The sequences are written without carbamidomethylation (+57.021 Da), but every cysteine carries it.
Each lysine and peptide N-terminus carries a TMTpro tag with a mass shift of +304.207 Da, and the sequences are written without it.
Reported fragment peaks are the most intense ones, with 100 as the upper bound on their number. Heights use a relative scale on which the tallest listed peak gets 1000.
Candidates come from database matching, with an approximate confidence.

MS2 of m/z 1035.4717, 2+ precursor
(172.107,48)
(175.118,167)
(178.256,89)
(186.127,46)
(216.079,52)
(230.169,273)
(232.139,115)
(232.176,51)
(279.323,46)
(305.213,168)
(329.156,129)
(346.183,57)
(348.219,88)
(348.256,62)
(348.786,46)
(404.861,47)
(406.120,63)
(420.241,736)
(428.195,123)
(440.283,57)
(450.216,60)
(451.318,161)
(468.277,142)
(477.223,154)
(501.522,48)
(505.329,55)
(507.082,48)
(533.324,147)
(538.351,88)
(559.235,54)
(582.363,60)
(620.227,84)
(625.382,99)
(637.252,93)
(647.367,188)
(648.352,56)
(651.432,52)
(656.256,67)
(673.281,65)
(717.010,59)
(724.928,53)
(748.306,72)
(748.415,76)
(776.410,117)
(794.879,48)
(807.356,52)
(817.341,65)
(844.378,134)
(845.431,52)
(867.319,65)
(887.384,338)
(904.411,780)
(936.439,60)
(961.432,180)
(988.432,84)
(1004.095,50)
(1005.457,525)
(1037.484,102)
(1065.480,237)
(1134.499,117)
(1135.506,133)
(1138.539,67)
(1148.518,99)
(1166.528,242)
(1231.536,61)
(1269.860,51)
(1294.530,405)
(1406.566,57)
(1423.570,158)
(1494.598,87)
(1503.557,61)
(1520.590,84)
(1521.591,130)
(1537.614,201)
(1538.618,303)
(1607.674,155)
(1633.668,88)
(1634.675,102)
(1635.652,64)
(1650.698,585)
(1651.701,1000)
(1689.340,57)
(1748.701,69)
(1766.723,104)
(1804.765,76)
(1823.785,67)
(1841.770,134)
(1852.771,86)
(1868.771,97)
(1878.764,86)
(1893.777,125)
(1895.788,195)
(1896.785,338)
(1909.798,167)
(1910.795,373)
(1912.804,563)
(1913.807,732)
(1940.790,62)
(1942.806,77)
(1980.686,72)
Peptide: DINECETPGICMNGR
Posterior probability: 0.99
Chemical formula: C76[13C]7H137N23[15N]2O30S3 | Theoretical neutral mass: 2068.9301 Da | Precursor mass error: -0.6 ppm | Matched intensity: 57% | Taxon: Homo sapiens | Precursor neutral mass: 2068.929 Da | Order taken from the database: G9-I10
Assigned peaks: {"y14 13C": 1651.70, "y8": 904.41, "b1": 420.24, "y14": 1650.70, "y9": 1005.46, "y11": 1294.53, "y8-NH3": 887.38, "y13 13C": 1538.62, "b7": 1166.53, "b6": 1065.48, "y13": 1537.61, "b3": 647.37, "cleaved tag": 305.21, "y1": 175.12, "y12": 1423.57, "y4": 477.22, "b2": 533.32, "y10 13C": 1135.51, "y13-NH3 13C": 1521.59, "y3-NH3": 329.16, "int. PGIC": 428.20, "b4": 776.41, "y10": 1134.50, "y2": 232.14, "a6": 1037.48, "y14-NH3 13C": 1634.68, "b7-H2O": 1148.52, "y5": 637.25, "y14-NH3": 1633.67, "y13-NH3": 1520.59, "y9-NH3": 988.43, "y5-NH3": 620.23, "a4": 748.42, "a7": 1138.54, "int. PGICMN": 673.28, "y14-NH3^2": 817.34, "int. CMN": 406.12, "b5": 936.44, "y3": 346.18, "a2": 505.33, "y10-NH3^2": 559.24, "y7": 807.36}

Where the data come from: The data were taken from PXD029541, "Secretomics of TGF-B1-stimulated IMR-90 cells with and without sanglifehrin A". The biological material was derived from Homo sapiens. Conditioned medium (secretome) of IMR-90 fibroblasts; trypsin digestion, TMT labelling, pooling and fractionation; LC-MS/MS on an Orbitrap Fusion Lumos. Experimental condition: strain: IMR-90; material: lung fibroblast culture supernatant (secretome); method: TMT multiplexed, Orbitrap Fusion Lumos; extract: tryptic peptides. enzyme=trypsin.